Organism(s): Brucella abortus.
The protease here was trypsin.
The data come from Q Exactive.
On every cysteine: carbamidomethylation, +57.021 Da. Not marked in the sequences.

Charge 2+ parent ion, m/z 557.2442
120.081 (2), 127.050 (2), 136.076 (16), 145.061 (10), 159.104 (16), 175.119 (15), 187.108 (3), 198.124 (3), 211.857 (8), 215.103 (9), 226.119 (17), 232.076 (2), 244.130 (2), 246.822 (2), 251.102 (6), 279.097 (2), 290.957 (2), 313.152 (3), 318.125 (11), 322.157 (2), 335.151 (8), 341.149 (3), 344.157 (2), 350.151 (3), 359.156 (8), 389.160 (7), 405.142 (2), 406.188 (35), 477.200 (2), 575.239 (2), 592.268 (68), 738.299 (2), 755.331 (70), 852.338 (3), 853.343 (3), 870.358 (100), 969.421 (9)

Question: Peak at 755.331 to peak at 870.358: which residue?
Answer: The interval measures 115.027 and matches aspartate (D), residue mass 115.027.

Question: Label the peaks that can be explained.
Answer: 175.119 -> y1, 335.151 -> y2, 406.188 -> y3, 592.268 -> y4, 755.331 -> y5, 870.358 -> y6, 969.421 -> y7, 145.061 -> b2, 244.130 -> b3, 359.156 -> b4, 318.125 -> y2-NH3, 389.160 -> y3-NH3, 575.239 -> y4-NH3, 738.299 -> y5-NH3, 127.050 -> b2-H2O, 226.119 -> b3-H2O, 341.149 -> b4-H2O, 187.108 -> SV internal, 215.103 -> VD internal, 232.076 -> AC internal, 251.102 -> DY-CO internal, 279.097 -> DY internal, 322.157 -> YW-CO internal, 350.151 -> YW internal, 136.076 -> imm(Y)

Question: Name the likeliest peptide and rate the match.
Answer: GSVDYWACR
Estimated confidence: 99%
Runners-up: none close

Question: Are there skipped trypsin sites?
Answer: The peptide contains none.

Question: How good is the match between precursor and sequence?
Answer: We calculate m/z 557.2427, so the error is +2.6 ppm.

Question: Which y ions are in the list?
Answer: y1, y2, y3, y4, y5, y6 and y7.